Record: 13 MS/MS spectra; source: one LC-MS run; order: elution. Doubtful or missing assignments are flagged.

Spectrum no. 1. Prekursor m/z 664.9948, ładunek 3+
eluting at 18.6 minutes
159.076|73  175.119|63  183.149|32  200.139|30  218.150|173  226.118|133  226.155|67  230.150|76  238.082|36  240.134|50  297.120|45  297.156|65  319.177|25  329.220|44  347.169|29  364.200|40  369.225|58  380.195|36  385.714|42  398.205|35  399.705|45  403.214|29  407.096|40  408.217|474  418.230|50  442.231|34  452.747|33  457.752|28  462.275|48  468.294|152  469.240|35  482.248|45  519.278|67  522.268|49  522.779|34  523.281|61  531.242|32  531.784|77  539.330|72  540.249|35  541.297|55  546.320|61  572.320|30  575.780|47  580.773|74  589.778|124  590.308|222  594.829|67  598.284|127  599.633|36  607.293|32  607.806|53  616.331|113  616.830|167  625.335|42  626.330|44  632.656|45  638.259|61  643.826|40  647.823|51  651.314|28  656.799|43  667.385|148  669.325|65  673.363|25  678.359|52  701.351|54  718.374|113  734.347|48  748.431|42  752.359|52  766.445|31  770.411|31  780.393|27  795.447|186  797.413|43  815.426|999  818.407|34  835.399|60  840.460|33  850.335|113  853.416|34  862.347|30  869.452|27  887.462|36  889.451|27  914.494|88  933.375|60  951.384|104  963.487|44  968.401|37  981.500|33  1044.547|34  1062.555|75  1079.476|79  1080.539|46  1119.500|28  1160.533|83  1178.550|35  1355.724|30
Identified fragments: y2 +AK = 218.15, y4 +AE = 418.23, y5 +T = 519.28, y7 +QA = 718.37, y8 +P = 815.43, y8^2 = 408.22, y9 +V = 914.49, y9^2 = 457.75, y11^2 +TK = 572.32, y13 +PD = 1355.72, y13^2 = 678.36, b2 +SA = 159.08, b6 = 638.26, b8 +PD = 850.34, b9 +T = 951.38, b10 +K = 1079.48, b10^2 = 540.25, b11 +V = 1178.55, b11^2 = 589.78, y2-18 = 200.14, y7-17 = 701.35, y8-18 = 797.41, y8-17^2 = 399.71, b8-98 = 752.36, b9-18 = 933.38, b10-98 = 981.50, b10-18^2 = 531.24, b11-18 = 1160.53, b11-18^2 = 580.77, int(PQ) = 226.12, int(PK) = 226.16, int(TK) = 230.15, int(PQA) = 297.16, int(TKV) = 329.22, int(PQAT) = 398.21, int(KPDT) = 442.23, int(PQATA) = 469.24, int(PDTKV) = 541.30, int(PQATAE) = 598.28
Peptide: SASS[Phospho]PKPDTKVPQATAEAK
Assignment confidence: fairly confident, 85%
Not ruled out: SAS[Phospho]SPKPDTKVPQATAEAK - doubtful, 15%
Precursor mass error: +3.0 ppm
Intensity explained: 54%
Bond coverage: 10 of 18
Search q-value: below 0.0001
Observed mass: 1991.963 Da

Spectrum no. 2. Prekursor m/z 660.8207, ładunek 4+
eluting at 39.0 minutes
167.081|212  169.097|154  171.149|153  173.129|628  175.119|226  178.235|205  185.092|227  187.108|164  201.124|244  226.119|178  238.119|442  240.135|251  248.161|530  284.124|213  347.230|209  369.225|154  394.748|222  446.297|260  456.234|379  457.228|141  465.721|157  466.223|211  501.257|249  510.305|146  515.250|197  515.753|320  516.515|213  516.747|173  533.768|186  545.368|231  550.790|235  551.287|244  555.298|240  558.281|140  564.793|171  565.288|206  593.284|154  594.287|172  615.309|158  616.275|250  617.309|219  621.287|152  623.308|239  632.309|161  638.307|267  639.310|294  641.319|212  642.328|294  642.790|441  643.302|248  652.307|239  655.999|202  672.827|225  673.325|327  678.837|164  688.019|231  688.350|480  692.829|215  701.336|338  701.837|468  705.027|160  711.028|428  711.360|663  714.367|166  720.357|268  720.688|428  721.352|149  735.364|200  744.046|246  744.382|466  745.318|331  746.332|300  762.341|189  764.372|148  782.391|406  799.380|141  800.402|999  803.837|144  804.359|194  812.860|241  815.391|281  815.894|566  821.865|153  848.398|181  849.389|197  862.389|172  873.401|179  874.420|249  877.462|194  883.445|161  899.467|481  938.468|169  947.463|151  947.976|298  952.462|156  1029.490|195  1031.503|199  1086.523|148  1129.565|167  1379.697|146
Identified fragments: y1 +R = 175.12, y4 +GSH = 456.23, y5 +V = 555.30, y6 +S = 642.33, y8 +GT = 800.40, y9 +V = 899.47, y14^2 = 678.84, y15^2 +A = 714.37, y22^3 = 744.05, b5 = 621.29, b11^2 = 642.79, b15^2 = 821.87, y8-18 = 782.39, b10-98^2 = 558.28, b15-18^2 = 812.86, b16-18^2 = 862.39, a5 = 593.28, y22^3 isotope = 744.38
Peptide: SRS[Phospho]PLDKDAYAPSSSVVGTSVGSHR
Assignment confidence: doubtful, 35%
Not ruled out: S[Phospho]RSPLDKDAYAPSSSVVGTSVGSHR - doubtful, 30%; SRSPLDKDAY[Phospho]APSSSVVGTSVGSHR - doubtful, 25%
Observed mass: 2639.254 Da

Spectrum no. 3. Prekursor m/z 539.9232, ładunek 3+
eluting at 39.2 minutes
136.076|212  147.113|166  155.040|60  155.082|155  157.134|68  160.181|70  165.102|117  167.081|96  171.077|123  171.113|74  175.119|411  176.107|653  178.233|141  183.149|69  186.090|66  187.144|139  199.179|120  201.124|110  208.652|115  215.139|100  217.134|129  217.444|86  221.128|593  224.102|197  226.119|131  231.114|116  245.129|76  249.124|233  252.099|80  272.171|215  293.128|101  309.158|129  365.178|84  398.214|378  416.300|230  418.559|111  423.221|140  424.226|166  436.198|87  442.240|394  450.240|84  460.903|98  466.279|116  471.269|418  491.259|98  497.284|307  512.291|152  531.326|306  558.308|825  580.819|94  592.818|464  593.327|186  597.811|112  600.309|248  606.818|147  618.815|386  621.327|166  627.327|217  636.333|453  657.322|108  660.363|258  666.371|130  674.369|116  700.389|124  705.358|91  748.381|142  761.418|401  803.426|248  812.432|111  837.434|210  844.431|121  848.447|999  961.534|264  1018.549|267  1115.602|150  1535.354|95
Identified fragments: y1 +R = 175.12, y3 +LK = 416.30, y3^2 = 208.65, y4 +D = 531.33, y5 +E = 660.36, y6 +T = 761.42, y7 +S = 848.45, y8 +L = 961.53, y9 +G = 1018.55, y10 +P = 1115.60, y10^2 = 558.31, b2 +FT = 249.12, y11-98^2 = 592.82, y12-98^2 = 636.33, b2-18 = 231.11, a2 = 221.13
Peptide: FTSS[Phospho]PGLSTEDLKR
Assignment confidence: confident, 98%
Precursor mass error: +1.9 ppm
Intensity explained: 39%
Bond coverage: 10 of 13
Observed mass: 1616.748 Da

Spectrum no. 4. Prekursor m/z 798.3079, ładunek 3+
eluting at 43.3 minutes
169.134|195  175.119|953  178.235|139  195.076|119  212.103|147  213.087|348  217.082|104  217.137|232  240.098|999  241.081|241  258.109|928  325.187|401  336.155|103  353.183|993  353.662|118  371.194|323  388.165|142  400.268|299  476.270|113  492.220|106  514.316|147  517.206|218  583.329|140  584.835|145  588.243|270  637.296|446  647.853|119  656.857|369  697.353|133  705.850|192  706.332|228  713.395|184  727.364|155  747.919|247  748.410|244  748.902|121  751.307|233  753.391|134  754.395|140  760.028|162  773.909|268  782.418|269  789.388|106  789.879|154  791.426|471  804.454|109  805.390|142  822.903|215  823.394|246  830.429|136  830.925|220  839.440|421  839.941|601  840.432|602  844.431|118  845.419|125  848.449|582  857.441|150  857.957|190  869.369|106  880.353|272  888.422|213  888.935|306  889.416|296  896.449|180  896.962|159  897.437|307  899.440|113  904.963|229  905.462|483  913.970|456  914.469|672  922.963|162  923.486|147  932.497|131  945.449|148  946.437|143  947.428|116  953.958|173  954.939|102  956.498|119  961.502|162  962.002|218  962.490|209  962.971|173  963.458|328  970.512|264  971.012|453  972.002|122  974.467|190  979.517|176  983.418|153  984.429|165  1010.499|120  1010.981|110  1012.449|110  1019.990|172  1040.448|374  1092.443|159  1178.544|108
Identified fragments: y1 +R = 175.12, y5 = 637.30, b3 +SYH = 388.17, b4 +E = 517.21, b5 +A = 588.24, b6 +Y = 751.31, b7 +E = 880.35, b9 +PD = 1092.44, y6-98^2 = 353.66, y9-98 = 983.42, y9-98^2 = 492.22, y10-98 = 1040.45, y9-98 isotope = 984.43
Peptide: SYHEAYEPDYGGGYS[Phospho]PSYDR
Assignment confidence: fairly confident, 90%
Precursor mass error: +2.6 ppm
Intensity explained: 14%
Bond coverage: 8 of 19
Observed mass: 2391.902 Da

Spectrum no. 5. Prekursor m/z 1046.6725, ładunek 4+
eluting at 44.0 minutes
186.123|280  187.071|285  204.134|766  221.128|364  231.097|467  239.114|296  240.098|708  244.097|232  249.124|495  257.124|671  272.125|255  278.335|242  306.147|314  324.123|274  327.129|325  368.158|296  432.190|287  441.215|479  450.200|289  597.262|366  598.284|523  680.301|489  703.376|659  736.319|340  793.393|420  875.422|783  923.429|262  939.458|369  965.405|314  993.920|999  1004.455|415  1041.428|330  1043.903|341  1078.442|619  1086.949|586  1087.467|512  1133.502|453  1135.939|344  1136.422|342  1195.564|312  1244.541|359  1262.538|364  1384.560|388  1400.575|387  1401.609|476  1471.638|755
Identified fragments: y2 +GK = 204.13, y6 = 703.38, y8 +GD = 875.42, y9 +E = 1004.46, y10 +E = 1133.50, y11 +E = 1262.54, b2 +FT = 249.12, b3 +G = 306.15, b5 +YQ = 597.26, b8 +TIQ = 939.46, b10 +QQ = 1195.56, y2-18 = 186.12, y11-18 = 1244.54, y22-98^2 = 1135.94, b6-18 = 680.30, b7-18 = 793.39, a2 = 221.13, int(TGYQ) = 450.20
Peptide: FTGYQTIQQQSSSETEGEGGNT[Phospho]ADAS[Phospho]SEEEGDRVEDGK
Assignment confidence: doubtful, 15%
Not ruled out: FTGYQTIQQQSSSETEGEGGNT[Phospho]ADASS[Phospho]EEEGDRVEDGK - doubtful, 10%; FTGYQTIQQQSS[Phospho]S[Phospho]ETEGEGGNTADASSEEEGDRVEDGK - doubtful, 5%; FTGYQTIQQQSSS[Phospho]ETEGEGGNT[Phospho]ADASSEEEGDRVEDGK - doubtful, 5%; something else - leaning, 65%
Observed mass: 4182.661 Da

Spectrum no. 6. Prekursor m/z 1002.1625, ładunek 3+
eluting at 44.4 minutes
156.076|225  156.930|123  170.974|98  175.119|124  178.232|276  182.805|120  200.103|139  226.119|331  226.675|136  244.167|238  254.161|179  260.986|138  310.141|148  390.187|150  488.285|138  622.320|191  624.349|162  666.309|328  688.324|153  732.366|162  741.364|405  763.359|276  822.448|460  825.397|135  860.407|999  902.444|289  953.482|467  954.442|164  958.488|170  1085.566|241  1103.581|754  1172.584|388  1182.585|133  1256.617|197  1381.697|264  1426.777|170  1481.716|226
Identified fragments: y1 +H = 156.08, y6 = 666.31, y7 +P = 763.36, y8 +P = 860.41, y11 +PSK = 1172.58, y14 +PPD = 1481.72, y14^2 = 741.36, y17^2 +PPQ = 902.44, b2 +RP = 254.16, b6 = 624.35, b8 +PT = 822.45, y14-18^2 = 732.37, b11-98 = 1103.58, int(PQ) = 226.12, int(PPD) = 310.14, int(PPDPSK) = 622.32
Peptide: RPTTPAPTPTT[Phospho]PPQPPDPSKPPPGPMQH
Assignment confidence: leaning, 75%
Not ruled out: RPTTPAPTPT[Phospho]TPPQPPDPSKPPPGPMQH - doubtful, 15%
Observed mass: 3003.466 Da

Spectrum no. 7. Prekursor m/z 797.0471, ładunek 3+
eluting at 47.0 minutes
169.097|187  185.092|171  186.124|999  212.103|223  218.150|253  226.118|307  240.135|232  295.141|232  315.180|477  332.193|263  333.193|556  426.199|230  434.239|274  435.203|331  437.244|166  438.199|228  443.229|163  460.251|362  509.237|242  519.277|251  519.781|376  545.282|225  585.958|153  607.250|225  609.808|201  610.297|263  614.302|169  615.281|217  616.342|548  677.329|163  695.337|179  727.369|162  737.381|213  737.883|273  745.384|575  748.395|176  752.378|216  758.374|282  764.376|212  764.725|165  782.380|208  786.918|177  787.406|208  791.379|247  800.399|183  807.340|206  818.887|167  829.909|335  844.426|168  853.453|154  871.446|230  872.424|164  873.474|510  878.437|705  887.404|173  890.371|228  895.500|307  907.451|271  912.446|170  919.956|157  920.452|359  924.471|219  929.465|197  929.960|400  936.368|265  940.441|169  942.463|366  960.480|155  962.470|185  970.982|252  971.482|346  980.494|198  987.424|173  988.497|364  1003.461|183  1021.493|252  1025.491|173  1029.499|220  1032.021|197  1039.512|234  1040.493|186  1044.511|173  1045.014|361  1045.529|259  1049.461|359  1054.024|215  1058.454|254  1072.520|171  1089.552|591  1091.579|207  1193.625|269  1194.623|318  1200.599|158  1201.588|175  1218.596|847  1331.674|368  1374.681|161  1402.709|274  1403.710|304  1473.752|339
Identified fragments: y2 +AK = 218.15, y3 +N = 332.19, y4 +Q = 460.25, y6 +GV = 616.34, y7 +E = 745.38, y8 +K = 873.47, y8^2 = 437.24, y9 +D = 988.50, y10 +T = 1089.55, y10^2 = 545.28, y11 +E = 1218.60, y11^2 = 609.81, y12 +I = 1331.67, y13 +A = 1402.71, y14 +A = 1473.75, y14^2 = 737.38, y15^2 +V = 786.92, y16^2 +D = 844.43, b2 +GK = 186.12, b3 +F = 333.19, b4 +T = 434.24, b9 = 987.42, b10 +A = 1058.45, b16^2 = 887.40, y4-17 = 443.23, y7-18 = 727.37, y9-17 = 971.48, y10-17 = 1072.52, y11-18 = 1200.60, y18-98^2 = 929.47, b2-17 = 169.10, b3-18 = 315.18, b10-98 = 960.48, b19-98^2 = 980.49, p-17^3 = 791.38, y14^2 isotope = 737.88, y18-98^2 isotope = 929.96, y13 isotope = 1403.71
Peptide: GKFTTS[Phospho]DVAAIETDKEGVQNAK
Assignment confidence: tentative, 50%
Not ruled out: GKFTT[Phospho]SDVAAIETDKEGVQNAK - tentative, 45%
Observed mass: 2388.119 Da

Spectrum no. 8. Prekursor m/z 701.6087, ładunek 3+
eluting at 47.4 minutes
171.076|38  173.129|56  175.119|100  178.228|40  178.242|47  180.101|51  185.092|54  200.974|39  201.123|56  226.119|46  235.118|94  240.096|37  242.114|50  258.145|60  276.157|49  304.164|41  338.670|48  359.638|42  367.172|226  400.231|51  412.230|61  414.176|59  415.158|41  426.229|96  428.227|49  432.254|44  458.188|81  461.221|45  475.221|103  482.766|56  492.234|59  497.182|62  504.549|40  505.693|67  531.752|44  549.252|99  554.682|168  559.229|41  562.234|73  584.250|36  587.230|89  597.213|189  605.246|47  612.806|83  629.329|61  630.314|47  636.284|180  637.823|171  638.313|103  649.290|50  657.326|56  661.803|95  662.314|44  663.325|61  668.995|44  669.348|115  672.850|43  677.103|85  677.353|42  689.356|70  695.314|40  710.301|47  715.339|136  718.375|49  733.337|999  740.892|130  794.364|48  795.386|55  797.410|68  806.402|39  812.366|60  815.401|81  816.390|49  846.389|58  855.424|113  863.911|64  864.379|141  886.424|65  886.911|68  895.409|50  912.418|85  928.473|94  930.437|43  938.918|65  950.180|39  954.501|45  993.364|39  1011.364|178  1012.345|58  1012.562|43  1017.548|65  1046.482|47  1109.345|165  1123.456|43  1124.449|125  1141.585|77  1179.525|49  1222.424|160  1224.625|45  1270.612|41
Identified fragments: y2 +EK = 276.16, y4 +SE = 492.23, y5 +G = 549.25, y6 +S = 636.28, y7 +P = 733.34, y7^2 = 367.17, y8 +M = 864.38, y11 +SDL = 1179.53, y2-18 = 258.15, b9-17 = 1109.35, b9-18^2 = 554.68, b10-17 = 1222.42, int(PSG) = 242.11, int(PSGSE) = 458.19, int(PSGSEE) = 587.23, int(PHC[Carbamidomethyl]SD) = 597.21
Peptide: QSS[Phospho]FPHC[Carbamidomethyl]SDLMPSGSEEK
Assignment confidence: tentative, 45%
Not ruled out: QS[Phospho]SFPHC[Carbamidomethyl]SDLMPSGSEEK - tentative, 40%; something else - doubtful, 15%
Observed mass: 2101.804 Da

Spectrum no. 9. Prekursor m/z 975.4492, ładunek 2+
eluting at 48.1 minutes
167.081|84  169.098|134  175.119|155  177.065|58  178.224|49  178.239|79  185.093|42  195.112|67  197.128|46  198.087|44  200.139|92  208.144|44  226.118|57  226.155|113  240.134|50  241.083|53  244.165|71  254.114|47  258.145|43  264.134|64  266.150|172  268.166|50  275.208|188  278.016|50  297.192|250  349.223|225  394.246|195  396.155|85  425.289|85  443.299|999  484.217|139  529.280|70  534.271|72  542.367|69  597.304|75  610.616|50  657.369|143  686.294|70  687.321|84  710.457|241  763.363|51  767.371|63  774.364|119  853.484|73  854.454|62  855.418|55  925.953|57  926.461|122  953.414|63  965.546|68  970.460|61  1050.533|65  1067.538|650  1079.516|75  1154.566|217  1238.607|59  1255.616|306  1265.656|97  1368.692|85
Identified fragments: y1 +R = 175.12, y5 = 687.32, y6 +S = 774.36, y9 +PPV = 1067.54, y9^2 = 534.27, y10 +S = 1154.57, y11 +T = 1255.62, y12 +L = 1368.69, y7-18 = 855.42, b6-98 = 484.22, b7-98 = 597.30, p-98^2 = 926.46
Peptide: S[Phospho]ASQGALTSPPVSFNNHR
Assignment confidence: leaning, 70%
Not ruled out: SAS[Phospho]QGALTSPPVSFNNHR - doubtful, 20%
Observed mass: 1948.884 Da

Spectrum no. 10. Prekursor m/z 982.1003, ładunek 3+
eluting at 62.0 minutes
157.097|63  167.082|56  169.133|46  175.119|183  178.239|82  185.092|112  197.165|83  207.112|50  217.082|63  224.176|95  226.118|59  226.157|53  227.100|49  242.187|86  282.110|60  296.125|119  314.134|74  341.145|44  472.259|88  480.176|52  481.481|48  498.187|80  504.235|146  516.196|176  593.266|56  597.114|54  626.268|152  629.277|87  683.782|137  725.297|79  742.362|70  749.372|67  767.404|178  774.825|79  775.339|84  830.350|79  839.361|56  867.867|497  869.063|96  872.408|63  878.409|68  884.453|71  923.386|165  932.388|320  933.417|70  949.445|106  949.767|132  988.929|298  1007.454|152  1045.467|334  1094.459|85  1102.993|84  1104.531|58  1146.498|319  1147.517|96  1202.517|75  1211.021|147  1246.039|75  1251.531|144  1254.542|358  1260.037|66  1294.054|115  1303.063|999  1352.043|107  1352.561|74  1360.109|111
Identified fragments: y1 +R = 175.12, y6 = 749.37, y7 +E = 878.41, y8 +E = 1007.45, y8^2 = 504.24, y10 +ED = 1251.53, y10^2 = 626.27, y11^2 +D = 683.78, y18^2 = 1094.46, y23^2 = 1352.04, b2 +KL = 242.19, y12-98^2 = 725.30, y13-98^2 = 774.83, y14-98^2 = 839.36, y15-98^2 = 867.87, y16-98^2 = 932.39, y17-98^2 = 988.93, y18-98^2 = 1045.47, y19-98^2 = 1102.99, y20-98^2 = 1146.50, y21-98^2 = 1211.02, y22-98^2 = 1254.54, y23-98^2 = 1303.06, b2-18 = 224.18, p-98^3 = 949.45, int(PS-28) = 157.10, int(PS-18) = 167.08, int(PS) = 185.09, int(SE) = 217.08, int(PSE-18) = 296.13, int(PSE) = 314.13, int(PSESD) = 516.20, int(PSESDL) = 629.28
Peptide: KLPSESDLLEGEVT[Phospho]DEDEEAEMSRR
Assignment confidence: confident, 99%
Precursor mass error: +3.3 ppm
Intensity explained: 69%
Bond coverage: 8 of 24
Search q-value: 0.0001
Observed mass: 2943.279 Da

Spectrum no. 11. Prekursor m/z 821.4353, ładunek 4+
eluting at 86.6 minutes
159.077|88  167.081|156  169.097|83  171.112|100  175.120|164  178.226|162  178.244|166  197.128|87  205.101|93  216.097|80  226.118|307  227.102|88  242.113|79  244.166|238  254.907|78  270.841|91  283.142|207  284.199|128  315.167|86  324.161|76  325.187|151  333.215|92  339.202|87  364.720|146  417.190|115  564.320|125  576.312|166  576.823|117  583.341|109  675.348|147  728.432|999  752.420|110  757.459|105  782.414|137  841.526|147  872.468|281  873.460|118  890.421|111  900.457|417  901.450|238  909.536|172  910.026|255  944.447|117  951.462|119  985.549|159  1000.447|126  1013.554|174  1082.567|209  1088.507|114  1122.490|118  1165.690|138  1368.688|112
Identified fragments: y3 +SVK = 333.22, y7 = 728.43, y7^2 = 364.72, y8 +L = 841.53, y11 +PQV = 1165.69, y11^2 = 583.34, y18^2 = 909.54, b3 +MER = 417.19, b8 = 900.46, b9 +I = 1013.55, b10-98 = 1082.57, a8 = 872.47, a9 = 985.55, int(PGA) = 226.12, int(SPG) = 242.11, int(PGQ) = 283.14, int(KDA) = 315.17, int(PQV) = 325.19, int(PGAL) = 339.20
Peptide: MERPSISVIS[Phospho]PTSPGALKDAPQVLPGQLSVK
Assignment confidence: tentative, 50%
Not ruled out: MERPSISVISPTS[Phospho]PGALKDAPQVLPGQLSVK - doubtful, 35%; something else - doubtful, 15%
Observed mass: 3281.712 Da

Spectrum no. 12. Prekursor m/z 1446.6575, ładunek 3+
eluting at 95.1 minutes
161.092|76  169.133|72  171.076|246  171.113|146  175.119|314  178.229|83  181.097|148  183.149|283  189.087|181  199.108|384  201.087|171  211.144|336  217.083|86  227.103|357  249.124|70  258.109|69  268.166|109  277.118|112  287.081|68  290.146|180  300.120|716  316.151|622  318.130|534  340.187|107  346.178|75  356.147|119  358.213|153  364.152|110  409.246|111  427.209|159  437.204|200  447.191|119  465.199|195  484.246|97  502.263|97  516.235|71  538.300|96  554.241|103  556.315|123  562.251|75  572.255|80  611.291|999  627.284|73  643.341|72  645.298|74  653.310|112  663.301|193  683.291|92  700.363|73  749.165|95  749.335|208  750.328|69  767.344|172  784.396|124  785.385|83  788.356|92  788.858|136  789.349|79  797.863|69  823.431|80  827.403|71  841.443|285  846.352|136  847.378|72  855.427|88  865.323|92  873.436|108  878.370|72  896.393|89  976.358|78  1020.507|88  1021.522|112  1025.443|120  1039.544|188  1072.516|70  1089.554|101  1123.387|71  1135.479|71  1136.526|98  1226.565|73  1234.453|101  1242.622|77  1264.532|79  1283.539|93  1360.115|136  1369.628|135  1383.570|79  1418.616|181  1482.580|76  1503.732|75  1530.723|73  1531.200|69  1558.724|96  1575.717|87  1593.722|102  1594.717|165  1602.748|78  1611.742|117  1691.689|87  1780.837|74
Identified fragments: y1 +R = 175.12, y2 +D = 290.15, y3 +H = 427.21, y5 +PS = 611.29, y7 +SS[Phospho] = 865.32, y14 = 1691.69, y14^2 = 846.35, b2 +TS = 189.09, b3 +E = 318.13, b4 +F = 465.20, b5 +P = 562.25, b6 +T = 663.30, b8 +PL = 873.44, b9 +F = 1020.51, b14 = 1503.73, y7-98 = 767.34, y8-98 = 896.39, y8-18 = 976.36, y10-17 = 1234.45, y12-98 = 1383.57, y14-98 = 1593.72, b2-18 = 171.08, b3-18 = 300.12, b4-18 = 447.19, b8-18 = 855.43, a2 = 161.09, a4 = 437.20, int(GPL) = 268.17, int(PLE) = 340.19, int(FPT) = 346.18, int(PLF) = 358.21, int(SEF) = 364.15, int(PTPL) = 409.25, int(PLFSG) = 502.26, int(PTPLF) = 556.32, int(PVAC[Carbamidomethyl]GS) = 572.26, int(PTPLFS) = 643.34, y14-98 isotope = 1594.72
Peptide: TSEFPTPLFSGPLEPVAC[Carbamidomethyl]GSVISEGSPLTEQEESS[Phospho]PSHDR
Assignment confidence: leaning, 75%
Not ruled out: TSEFPTPLFSGPLEPVAC[Carbamidomethyl]GSVISEGSPLTEQEES[Phospho]SPSHDR - doubtful, 10%
Observed mass: 4336.951 Da

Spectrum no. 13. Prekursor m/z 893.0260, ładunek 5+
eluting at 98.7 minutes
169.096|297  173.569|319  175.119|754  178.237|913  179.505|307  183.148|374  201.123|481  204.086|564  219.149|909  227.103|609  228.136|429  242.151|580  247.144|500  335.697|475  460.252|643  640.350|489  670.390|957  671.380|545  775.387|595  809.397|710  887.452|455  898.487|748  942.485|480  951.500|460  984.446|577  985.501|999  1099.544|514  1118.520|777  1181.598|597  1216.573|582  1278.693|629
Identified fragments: y1 +R = 175.12, y4 +SPT = 460.25, y6 +PL = 670.39, y6^2 = 335.70, y8 +PM = 898.49, y9 +S = 985.50, y12 +PPV = 1278.69, b2 +QL = 242.15, b14^2 = 809.40, b17-17^2 = 942.49
Peptide: QLTAC[Carbamidomethyl]PELPHNVQEILGLAQPEEPSS[Phospho]PS[Phospho]PPVSPMPLSPTR
Assignment confidence: doubtful, 30%
Not ruled out: QLTAC[Carbamidomethyl]PELPHNVQEILGLAQPEEPS[Phospho]SPS[Phospho]PPVSPMPLSPTR - doubtful, 10%; QLTAC[Carbamidomethyl]PELPHNVQEILGLAQPEEPS[Phospho]S[Phospho]PSPPVSPMPLSPTR - doubtful, 10%; something else - tentative, 50%
Observed mass: 4460.094 Da

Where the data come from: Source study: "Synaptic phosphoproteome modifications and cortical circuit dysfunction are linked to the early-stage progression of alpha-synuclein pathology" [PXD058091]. The sample originates from Mus musculus. Conditions of this sample: strain: C57; material: sensorimotor cortex homogenate; treatment: monomeric alpha-synuclein (control); time: 3 months post-injection; extract: phosphopeptide enrichment (PolyMAC). Protein cleavage by trypsin. Measured on Orbitrap Fusion Lumos (HCD).